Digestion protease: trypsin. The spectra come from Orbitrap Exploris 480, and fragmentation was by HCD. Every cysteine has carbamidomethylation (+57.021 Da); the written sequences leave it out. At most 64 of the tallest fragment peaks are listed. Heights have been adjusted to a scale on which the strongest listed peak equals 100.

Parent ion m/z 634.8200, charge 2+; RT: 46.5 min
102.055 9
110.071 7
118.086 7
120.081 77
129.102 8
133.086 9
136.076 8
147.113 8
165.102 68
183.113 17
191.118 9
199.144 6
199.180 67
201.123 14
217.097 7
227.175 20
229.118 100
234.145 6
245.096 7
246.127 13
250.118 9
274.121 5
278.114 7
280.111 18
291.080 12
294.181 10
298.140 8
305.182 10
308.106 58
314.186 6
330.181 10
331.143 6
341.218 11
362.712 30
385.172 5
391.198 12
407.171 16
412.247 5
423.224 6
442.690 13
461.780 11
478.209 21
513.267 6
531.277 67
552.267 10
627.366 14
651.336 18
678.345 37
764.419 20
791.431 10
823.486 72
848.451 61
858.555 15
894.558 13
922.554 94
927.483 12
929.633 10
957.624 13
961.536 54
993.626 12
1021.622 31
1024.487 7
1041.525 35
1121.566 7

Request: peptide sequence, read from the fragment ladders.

The precursor sits at m/z 634.8200 with charge 2+, so the neutral mass is 1267.625 Da.

Starting from water plus a proton (19.018), the y series reads from the C-terminus:
y1 147.113: +128.095 = K
y2 234.145: +87.032 = S
y3 305.182: +71.037 = A
y5 531.277: +226.095 = a gap (could be E + P, in either order)
y6 678.345: +147.068 = F
y7 791.431: +113.086 = L/I
y8 848.451: +57.020 = G
y9 961.536: +113.085 = L/I
y10 1121.566: +160.030 = C(+57.02)
MH+ minus the last y ion: 147.07 = F

b ladder (N-terminus first), start = proton (1.007):
b2 308.106: +307.099 = a gap (could be C(+57.02) + F, in either order)
b4 478.209: +170.103 = a gap (could be A + V, or G + L/I, in either order)

Combined: FCLGLF[gap 226.095]ASK. These steps give only the mass of each gap. L = Leu or Ile.

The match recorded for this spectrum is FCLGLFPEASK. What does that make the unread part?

- PE: calculated 226.095, observed 226.095
Calculated mass 1267.627 Da; observed 1267.625 Da.

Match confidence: 0.99
Interpreted peaks: y1 +K = 147.113, y2 +S = 234.145, y3 +A = 305.182, y5 +PE = 531.277, y6 +F = 678.345, y7 +L = 791.431, y8 +G = 848.451, y9 +L = 961.536, y10 +C = 1121.566, b2 +FC = 308.106, b4 +LG = 478.209, y1-H2O = 129.102, y5-H2O = 513.267, a2 = 280.111, int. PEA = 298.140, int. CLG = 331.143, int. PEAS = 385.172, imm E = 102.055, imm F = 120.081
Probably co-isolated: LINYLVEEFK [z=2] - b2 = 227.175, y2 = 294.181, b3 = 341.218, y3 = 423.224, y4 = 552.267, y5 = 651.336, y6 = 764.419, y7 = 927.483, y8 = 1041.525